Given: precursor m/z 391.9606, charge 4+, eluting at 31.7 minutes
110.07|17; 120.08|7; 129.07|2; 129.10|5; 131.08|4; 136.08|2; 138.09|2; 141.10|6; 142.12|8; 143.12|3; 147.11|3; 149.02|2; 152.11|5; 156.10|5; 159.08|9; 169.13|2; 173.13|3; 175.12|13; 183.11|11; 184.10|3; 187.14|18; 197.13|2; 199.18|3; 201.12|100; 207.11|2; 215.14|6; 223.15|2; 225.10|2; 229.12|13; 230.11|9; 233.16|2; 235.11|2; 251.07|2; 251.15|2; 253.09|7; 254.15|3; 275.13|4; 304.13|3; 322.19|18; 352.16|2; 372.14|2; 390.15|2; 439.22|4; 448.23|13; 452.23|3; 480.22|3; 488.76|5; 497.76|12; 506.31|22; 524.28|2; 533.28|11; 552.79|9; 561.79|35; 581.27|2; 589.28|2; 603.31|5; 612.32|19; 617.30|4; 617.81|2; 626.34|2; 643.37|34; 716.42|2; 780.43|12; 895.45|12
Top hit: DLLTGAVDHHIAFR
Assignment confidence: 99%
Modified residues: none; Elemental formula: C70H109N21O20; Precursor error: -1.6 ppm; Cleavages seen: 11 of 13; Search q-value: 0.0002; Neutral mass: 1563.813 Da
Peak identities: 110.07 is Imm-H, 120.08 is Imm-F, 129.07 is internal GA, 131.08 is internal TG-CO, 159.08 is internal TG, 175.12 is y1+, 187.14 is internal LT-CO, 197.13 is internal LT-H2O, 201.12 is a2+, 215.14 is internal LT, 223.15 is internal HI-CO, 225.10 is internal DH-CO, 229.12 is b2+, 230.11 is internal TGA, 251.15 is internal HI, 253.09 is internal DH, 275.13 is internal HH, 322.19 is y2+, 352.16 is internal VDH, 390.15 is internal DHH, 439.22 is y7-H2O++, 448.23 is y7++, 488.76 is y8-H2O++, 497.76 is y8++, 506.31 is y4+, 524.28 is y9-H2O++, 533.28 is y9++, 552.79 is y10-H2O++, 561.79 is y10++, 603.31 is y11-H2O++, 612.32 is y11++, 626.34 is y5-NH3+, 643.37 is y5+, 780.43 is y6+, 895.45 is y7+

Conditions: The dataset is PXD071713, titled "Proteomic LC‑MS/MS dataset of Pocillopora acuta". Species sampled: Pocillopora acuta. Sample details: material: whole larvae (pool of 10); time: stage 4 settler. Enzyme: trypsin. Setup: Q Exactive HF, HCD.